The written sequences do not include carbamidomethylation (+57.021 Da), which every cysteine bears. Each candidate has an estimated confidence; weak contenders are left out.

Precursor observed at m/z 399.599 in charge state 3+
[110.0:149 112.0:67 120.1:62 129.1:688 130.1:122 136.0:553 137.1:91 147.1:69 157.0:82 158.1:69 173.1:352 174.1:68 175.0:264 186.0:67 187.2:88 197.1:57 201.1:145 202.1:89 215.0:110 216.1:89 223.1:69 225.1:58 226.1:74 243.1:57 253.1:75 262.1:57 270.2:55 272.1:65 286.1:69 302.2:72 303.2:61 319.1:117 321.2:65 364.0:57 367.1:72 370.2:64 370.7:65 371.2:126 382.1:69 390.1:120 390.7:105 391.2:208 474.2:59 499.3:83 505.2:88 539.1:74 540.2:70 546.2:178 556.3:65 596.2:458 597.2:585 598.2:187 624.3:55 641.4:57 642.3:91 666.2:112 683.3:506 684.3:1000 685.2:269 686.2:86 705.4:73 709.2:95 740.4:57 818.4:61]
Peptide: SKKIVQLKPR
Conf.: 99%
Calculated monoisotopic mass: 1195.7765 Da | Intensity explained: 24% | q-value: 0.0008 | From protein: Desmoplakin (DSP, P15924) | Location: 442-451
Explained peaks: y1-18 = 157.0, b3^2+ = 173.1, y1 = 175.0, y2 = 272.1, y5^2+ = 321.2, b5 = 556.3, y5 = 641.4, b6 = 684.3, b6 isotope = 685.2, y6 = 740.4

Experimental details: Sample source (organism): Homo sapiens. Sample details: material: cervical cytology cells (ThinPrep liquid-based sample); method: Orbitrap Fusion Lumos, DDA. The enzyme used for digestion was trypsin. The fragment scans are low resolution (about ±0.5 m/z).